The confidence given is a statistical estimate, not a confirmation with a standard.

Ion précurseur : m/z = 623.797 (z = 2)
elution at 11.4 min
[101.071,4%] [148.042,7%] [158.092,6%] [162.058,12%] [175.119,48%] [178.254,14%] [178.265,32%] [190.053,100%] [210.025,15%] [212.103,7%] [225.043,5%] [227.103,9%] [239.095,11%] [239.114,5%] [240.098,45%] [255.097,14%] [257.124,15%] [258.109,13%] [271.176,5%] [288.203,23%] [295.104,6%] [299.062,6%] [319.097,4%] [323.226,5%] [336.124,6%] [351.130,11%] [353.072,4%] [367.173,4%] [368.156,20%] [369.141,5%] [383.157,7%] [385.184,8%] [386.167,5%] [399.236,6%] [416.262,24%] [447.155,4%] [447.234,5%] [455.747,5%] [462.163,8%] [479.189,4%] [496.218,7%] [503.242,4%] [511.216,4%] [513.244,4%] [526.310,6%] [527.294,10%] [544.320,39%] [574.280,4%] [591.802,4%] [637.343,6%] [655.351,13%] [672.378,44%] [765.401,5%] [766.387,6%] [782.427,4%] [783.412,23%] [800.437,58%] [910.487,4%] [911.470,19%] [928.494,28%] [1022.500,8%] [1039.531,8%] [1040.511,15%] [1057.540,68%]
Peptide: [Acetyl]-M[Oxidation]EQQQQQLR (confidence 0.99)
Share of listed intensity explained: 76% | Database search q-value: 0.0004 | Precursor neutral mass: 1245.579 Da
Assigned peaks:
101.071 → imm Q
158.092 → y1-NH3
162.058 → a1
175.119 → y1
190.053 → b1
240.098 → internal EQ-H2O
255.097 → b2-CH4SO
257.124 → internal QQ
258.109 → internal EQ
271.176 → y2-NH3
288.203 → y2
319.097 → b2
368.156 → internal EQQ-H2O
383.157 → b3-CH4SO
385.184 → internal QQQ
386.167 → internal EQQ
399.236 → y3-NH3
416.262 → y3
447.155 → b3
511.216 → b4-CH4SO
513.244 → internal QQQQ
526.310 → y4-H2O
527.294 → y4-NH3
544.320 → y4
655.351 → y5-NH3
672.378 → y5
783.412 → y6-NH3
800.437 → y6
911.470 → y7-NH3
928.494 → y7
1039.531 → y8-H2O
1040.511 → y8-NH3
1057.540 → y8

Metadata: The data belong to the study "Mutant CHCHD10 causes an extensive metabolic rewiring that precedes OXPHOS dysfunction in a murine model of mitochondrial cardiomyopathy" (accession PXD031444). Sample source (organism): Mus musculus. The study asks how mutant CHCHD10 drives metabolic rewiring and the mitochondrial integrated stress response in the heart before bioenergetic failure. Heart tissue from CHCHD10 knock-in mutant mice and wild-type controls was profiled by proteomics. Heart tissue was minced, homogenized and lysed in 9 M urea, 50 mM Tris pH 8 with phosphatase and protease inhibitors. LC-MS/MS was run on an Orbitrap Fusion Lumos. The sample: material: heart. Peptides were produced with trypsin as the protease. The peptide ions were fragmented by HCD; the mass spectrometer was Orbitrap Fusion Lumos.